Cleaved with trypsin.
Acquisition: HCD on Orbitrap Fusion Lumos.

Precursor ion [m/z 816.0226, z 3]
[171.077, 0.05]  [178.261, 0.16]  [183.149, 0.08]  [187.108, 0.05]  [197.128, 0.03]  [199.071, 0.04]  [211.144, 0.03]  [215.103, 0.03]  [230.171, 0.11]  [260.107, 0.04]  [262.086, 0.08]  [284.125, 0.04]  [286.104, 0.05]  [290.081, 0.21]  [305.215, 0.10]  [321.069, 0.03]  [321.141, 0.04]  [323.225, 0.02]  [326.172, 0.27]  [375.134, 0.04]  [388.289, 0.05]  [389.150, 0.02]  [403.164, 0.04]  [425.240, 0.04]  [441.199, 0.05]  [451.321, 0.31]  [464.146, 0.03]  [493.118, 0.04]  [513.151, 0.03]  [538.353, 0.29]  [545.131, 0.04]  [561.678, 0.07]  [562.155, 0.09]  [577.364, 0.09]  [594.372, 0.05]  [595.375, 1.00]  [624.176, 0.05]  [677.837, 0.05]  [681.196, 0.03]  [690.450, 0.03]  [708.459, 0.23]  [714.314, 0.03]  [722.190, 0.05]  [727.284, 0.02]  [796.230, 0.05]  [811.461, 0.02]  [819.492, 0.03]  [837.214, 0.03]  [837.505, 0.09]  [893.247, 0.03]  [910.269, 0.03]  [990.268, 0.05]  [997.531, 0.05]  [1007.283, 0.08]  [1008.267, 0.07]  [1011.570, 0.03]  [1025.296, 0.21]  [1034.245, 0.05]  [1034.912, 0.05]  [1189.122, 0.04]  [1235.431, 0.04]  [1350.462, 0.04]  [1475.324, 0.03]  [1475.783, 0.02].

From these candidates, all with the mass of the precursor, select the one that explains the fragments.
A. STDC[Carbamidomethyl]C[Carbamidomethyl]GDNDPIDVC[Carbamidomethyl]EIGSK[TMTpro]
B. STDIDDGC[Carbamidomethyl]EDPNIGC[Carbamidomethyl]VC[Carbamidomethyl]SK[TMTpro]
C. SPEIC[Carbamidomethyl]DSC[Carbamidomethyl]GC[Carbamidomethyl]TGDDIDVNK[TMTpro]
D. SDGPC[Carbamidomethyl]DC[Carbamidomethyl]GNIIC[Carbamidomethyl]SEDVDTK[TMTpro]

Final answer: A, STDC[Carbamidomethyl]C[Carbamidomethyl]GDNDPIDVC[Carbamidomethyl]EIGSK[TMTpro]. Ion types: b and y; matched: 14 for A, 2 for B, 1 for C and 1 for D.

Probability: 99%
Labelled peaks: b2-H2O (171.08), int(PI-CO) (183.15), int(DV-CO) (187.11), int(PI) (211.14), int(DV) (215.10), int(VC[Carbamidomethyl]) (260.11), int(C[Carbamidomethyl]E-CO) (262.09), b3-H2O (286.10), int(C[Carbamidomethyl]E) (290.08), intact tag (305.22), int(C[Carbamidomethyl]C[Carbamidomethyl]) (321.07), int(DPI) (326.17), int(DVC[Carbamidomethyl]) (375.13), int(VC[Carbamidomethyl]E) (389.15), int(C[Carbamidomethyl]EI) (403.16), int(PIDV) (425.24), int(DPID) (441.20), y1 (451.32), b4 (464.15), int(DC[Carbamidomethyl]C[Carbamidomethyl]G) (493.12), y2 (538.35), y3-H2O (577.36), y3 (595.38), b5 (624.18), b6 (681.20), y4-H2O (690.45), y4 (708.46), int(PIDVC[Carbamidomethyl]E) (714.31), b7 (796.23), y5-H2O (819.49), y5 (837.51), b8-NH3 (893.25), b8 (910.27), y6 (997.53), b9-H2O (1007.28), b9-NH3 (1008.27), b9 (1025.30), b11 (1235.43), b12 (1350.46)